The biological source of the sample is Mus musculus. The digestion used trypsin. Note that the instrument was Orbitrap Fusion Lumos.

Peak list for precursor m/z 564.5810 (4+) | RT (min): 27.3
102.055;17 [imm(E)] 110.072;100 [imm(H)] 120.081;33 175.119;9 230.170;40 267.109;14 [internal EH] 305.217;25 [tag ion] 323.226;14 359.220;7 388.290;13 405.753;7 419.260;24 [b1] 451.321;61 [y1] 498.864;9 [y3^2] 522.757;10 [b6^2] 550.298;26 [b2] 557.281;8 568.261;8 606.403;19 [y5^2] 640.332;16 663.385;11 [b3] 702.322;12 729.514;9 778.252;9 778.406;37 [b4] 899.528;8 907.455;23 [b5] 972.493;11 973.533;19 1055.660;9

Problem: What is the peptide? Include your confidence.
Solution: [+304.2071]-NMIDEHSQLK[+304.2071]K[+304.2071]
Match probability: 99%

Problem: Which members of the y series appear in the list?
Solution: y1, y3 and y5.